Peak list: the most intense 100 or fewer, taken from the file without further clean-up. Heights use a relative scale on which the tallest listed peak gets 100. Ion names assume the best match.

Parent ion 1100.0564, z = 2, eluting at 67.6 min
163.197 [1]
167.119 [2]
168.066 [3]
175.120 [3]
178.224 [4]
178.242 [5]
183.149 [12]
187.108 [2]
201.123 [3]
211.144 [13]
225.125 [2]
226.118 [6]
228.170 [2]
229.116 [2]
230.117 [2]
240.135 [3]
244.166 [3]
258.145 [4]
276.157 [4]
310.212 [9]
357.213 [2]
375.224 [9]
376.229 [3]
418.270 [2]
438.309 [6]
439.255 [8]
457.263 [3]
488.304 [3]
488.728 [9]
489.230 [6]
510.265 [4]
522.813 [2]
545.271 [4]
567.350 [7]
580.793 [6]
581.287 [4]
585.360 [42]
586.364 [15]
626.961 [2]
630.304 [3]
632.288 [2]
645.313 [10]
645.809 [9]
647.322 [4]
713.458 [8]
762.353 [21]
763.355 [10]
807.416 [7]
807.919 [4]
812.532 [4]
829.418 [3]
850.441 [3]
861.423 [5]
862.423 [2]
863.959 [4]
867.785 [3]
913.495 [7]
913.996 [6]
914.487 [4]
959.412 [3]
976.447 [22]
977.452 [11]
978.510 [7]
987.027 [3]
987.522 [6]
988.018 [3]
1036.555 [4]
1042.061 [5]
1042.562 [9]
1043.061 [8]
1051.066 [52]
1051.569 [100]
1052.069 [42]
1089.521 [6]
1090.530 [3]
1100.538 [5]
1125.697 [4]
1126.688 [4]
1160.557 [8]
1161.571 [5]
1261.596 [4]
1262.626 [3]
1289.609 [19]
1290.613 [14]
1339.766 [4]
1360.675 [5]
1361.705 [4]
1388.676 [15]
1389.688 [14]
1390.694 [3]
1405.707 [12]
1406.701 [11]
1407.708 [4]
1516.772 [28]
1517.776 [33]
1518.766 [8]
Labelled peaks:
276.157	y2 +EK
375.224	y3 +V
488.304	y4 +L
585.360	y5 +P
713.458	y6 +K
812.532	y7 +V
1125.697	y10 +LAE
1339.766	y12 +VD
959.412	b7
258.145	y2-H2O
357.213	y3-H2O
567.350	y5-H2O
987.027	y17-NH3 2+
510.265	b4-H3PO4
647.322	b5-H3PO4
762.353	b6-H3PO4
861.423	b7-H3PO4
976.447	b8-H3PO4
1089.521	b9-H3PO4
545.271	b9-H3PO4 2+
1160.557	b10-H3PO4
580.793	b10-H3PO4 2+
1289.609	b11-H3PO4
645.313	b11-H3PO4 2+
1388.676	b12-H3PO4
1516.772	b13-H3PO4
807.416	b14-H3PO4 2+
863.959	b15-H3PO4 2+
913.495	b16-H3PO4 2+
1051.066	precursor-H3PO4 2+
183.149	internal PL-CO
211.144	internal PL
228.170	internal VK
310.212	internal PLV
438.309	internal VKPL
439.255	internal PLVE
376.229	y3 iso1
586.364	y5 iso1
645.809	b11-H3PO4 2+ iso1
763.355	b6-H3PO4 iso1
807.919	b14-H3PO4 2+ iso1
862.423	b7-H3PO4 iso1
913.996	b16-H3PO4 2+ iso1
977.452	b8-H3PO4 iso1
987.522	y17-NH3 2+ iso1
988.018	y17-NH3 2+ iso2
1051.569	precursor-H3PO4 2+ iso1
1052.069	precursor-H3PO4 2+ iso2
1090.530	b9-H3PO4 iso1
1290.613	b11-H3PO4 iso1
1389.688	b12-H3PO4 iso1
1390.694	b12-H3PO4 iso2
1517.776	b13-H3PO4 iso1
1518.766	b13-H3PO4 iso2
Candidate peptides: {"[+42.0106]-S[+79.9663]RELHDVDLAEVKPLVEK": 0.99}
Mods: acetylation on the N-terminus and phosphorylation on S1; Formula: C93H156N25O34P; Calculated mass: 2198.0984 Da; Mass error: -0.1 ppm; Matched intensity: 79%; Measured neutral mass: 2198.098 Da

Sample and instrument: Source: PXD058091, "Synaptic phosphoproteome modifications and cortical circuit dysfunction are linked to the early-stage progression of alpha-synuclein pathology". Biological source: Mus musculus. Conditions of this sample: strain: C57; material: sensorimotor cortex homogenate; treatment: alpha-synuclein preformed fibrils; time: 3 months post-injection; extract: phosphopeptide enrichment (PolyMAC). Proteolysis: trypsin. Precursors were fragmented using HCD; instrument: Orbitrap Fusion Lumos.